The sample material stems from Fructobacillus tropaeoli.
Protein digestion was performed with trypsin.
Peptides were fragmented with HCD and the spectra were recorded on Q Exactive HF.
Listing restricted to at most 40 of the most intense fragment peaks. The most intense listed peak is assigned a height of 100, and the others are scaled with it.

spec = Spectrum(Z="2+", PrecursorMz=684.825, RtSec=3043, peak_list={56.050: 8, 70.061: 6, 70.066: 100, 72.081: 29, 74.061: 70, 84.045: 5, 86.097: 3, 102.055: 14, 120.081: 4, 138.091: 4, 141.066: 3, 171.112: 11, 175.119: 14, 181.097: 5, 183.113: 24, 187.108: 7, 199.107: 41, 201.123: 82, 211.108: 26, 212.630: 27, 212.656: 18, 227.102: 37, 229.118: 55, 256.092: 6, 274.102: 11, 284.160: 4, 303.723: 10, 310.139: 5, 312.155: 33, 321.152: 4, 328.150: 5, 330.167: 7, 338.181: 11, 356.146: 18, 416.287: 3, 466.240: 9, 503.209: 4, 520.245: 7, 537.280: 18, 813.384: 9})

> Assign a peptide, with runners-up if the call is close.
EVTPEEFAQYR, probability 0.99

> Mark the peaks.
175.12	y1+ +R
338.18	y2+ +Y
466.24	y3+ +Q
537.28	y4+ +A
813.38	y6+ +EF
520.25	y8++ +PE
229.12	b2+ +EV
330.17	b3+ +T
321.15	y2-NH3+
211.11	b2-H2O+
312.16	b3-H2O+
102.06	a1+
201.12	a2+
171.11	int. TP-CO
181.10	int. TP-H2O
199.11	int. TP
227.10	int. PE
310.14	int. TPE-H2O
328.15	int. TPE
356.15	int. PEE
503.21	int. PEEF
70.07	imm. P
72.08	imm. V
74.06	imm. T
84.05	imm. E-H2O
120.08	imm. F

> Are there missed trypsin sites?
Zero missed sites.

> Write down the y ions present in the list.
y1, y2, y3, y4, y6 and y8.